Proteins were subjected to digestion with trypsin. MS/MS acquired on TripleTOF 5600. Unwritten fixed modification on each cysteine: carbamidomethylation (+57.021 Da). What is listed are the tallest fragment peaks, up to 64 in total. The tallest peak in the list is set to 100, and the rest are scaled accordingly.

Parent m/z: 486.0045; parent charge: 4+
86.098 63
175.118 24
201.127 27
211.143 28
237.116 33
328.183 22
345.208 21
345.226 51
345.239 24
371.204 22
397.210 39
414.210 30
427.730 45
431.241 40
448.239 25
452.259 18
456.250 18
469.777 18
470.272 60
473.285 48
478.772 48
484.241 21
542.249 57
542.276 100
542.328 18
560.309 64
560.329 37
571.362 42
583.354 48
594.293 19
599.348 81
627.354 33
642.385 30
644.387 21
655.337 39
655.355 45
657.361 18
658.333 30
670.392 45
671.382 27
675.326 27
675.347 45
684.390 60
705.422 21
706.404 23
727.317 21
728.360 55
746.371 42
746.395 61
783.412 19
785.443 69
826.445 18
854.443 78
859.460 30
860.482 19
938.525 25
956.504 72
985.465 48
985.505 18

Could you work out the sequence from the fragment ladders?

From precursor m/z 486.0045 and charge 4+, the neutral mass comes to 1939.989 Da.

y ions: C-terminus first, starting mass water plus a proton (19.018):
y1 175.118: +156.100 = R
y3 345.226: +170.108 = perhaps A + V, or G + L/I (order unknown)
y4 473.285: +128.059 = Q
y5 560.309: +87.024 = S
y6 675.347: +115.038 = D
y7 746.371: +71.024 = A
y8 859.460: +113.089 = L/I
y9 956.504: +97.044 = P
Subtract the last y ion from the whole peptide (MH+): 984.49 = a gap that this step does not resolve

b fragments, read from the N-terminus, starting with one proton (1.007):
b 414.210: +413.203 = a gap that this step does not resolve
b 542.276: +128.066 = Q
b 655.355: +113.079 = L/I
b 783.412: +128.057 = Q
b 854.443: +71.031 = A

Between the cleavages of b 854.443 and y 956.504, by the precursor mass: 131.06 = M

What the steps support is [413.203 Da]QLQAMPLADSQ[170.108 Da]R; they leave the rest open. L = Leu or Ile.

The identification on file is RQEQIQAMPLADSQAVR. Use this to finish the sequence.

413.203 = RQE (calculated 413.202)
170.108 = AV (calculated 170.106)
The peptide's calculated mass is 1939.990 Da.

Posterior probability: 0.99
Fragment ions:
ion	m/z
y1+	175.118
y3+	345.226
y4+	473.285
y5+	560.309
y6+	675.347
y7+	746.371
y8+	859.460
y9+	956.504
b3+	414.210
b4+	542.276
b5+	655.355
b5++	328.183
b6+	783.412
b7+	854.443
b7++	427.730
b8+	985.505
y4-NH3+	456.250
y7-H2O+	728.360
b8-H2O++	484.241
internal-PLAD	397.210
imm. L/I	86.098